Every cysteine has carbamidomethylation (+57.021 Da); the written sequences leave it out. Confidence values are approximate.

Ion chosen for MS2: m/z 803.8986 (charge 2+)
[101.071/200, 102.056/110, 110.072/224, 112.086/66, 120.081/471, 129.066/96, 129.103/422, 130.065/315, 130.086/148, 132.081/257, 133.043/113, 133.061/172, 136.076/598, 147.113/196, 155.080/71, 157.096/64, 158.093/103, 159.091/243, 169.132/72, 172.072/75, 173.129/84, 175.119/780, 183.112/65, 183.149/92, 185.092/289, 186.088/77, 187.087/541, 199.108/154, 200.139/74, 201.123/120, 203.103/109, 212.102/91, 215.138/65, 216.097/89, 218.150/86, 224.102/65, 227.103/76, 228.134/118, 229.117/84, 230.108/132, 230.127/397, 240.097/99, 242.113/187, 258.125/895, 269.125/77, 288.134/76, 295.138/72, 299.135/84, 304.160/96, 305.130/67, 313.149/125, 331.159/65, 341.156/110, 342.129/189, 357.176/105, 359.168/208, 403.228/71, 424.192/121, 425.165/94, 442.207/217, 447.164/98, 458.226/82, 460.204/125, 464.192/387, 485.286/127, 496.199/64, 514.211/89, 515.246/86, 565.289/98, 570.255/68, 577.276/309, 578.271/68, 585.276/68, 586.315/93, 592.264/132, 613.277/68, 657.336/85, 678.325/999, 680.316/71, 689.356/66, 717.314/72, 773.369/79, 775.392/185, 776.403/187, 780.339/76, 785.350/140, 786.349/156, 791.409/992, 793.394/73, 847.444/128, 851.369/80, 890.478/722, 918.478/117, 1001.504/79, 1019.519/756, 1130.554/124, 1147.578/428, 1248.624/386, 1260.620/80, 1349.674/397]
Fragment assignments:
175.119 y1+
304.160 y2+
464.192 y3+
577.276 y4+
678.325 y5+
791.409 y6+
890.478 y7+
1019.519 y8+
1147.578 y9+
1248.624 y10+
1349.674 y11+
258.125 b2+
359.168 b3+
717.314 b6+
158.093 y1-NH3+
447.164 y3-NH3+
1001.504 y8-H2O+
1130.554 y9-NH3+
565.289 y9-H2O++
442.207 b4-H2O+
230.127 a2+
185.092 int. TT-H2O
201.123 int. EV-CO
203.103 int. TT
215.138 int. IT
229.117 int. EV
288.134 int. WT
313.149 int. TTQ-H2O
331.159 int. TTQ
357.176 int. QEV
458.226 int. TQEV
460.204 int. TTQE
101.071 Q immonium
102.056 E immonium
112.086 R-NH3 immonium
133.043 C(cam) immonium
159.091 W immonium
Peptide: AWTTQEVITLCER, firm
Elemental formula: C69H111N19O23S
Precursor error: +0.3 ppm
Cleavages seen: 11 of 12
Precursor neutral mass: 1605.783 Da
Order not shown by the fragments: A1-W2

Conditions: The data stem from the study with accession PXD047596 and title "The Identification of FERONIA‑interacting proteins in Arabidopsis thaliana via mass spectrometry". Species of origin: Arabidopsis thaliana. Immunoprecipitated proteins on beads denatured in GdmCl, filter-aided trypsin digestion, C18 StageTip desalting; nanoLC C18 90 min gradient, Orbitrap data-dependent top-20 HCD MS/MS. Enzyme: trypsin. The measurements used Q Exactive HF-X as the mass spectrometer and HCD for fragmentation.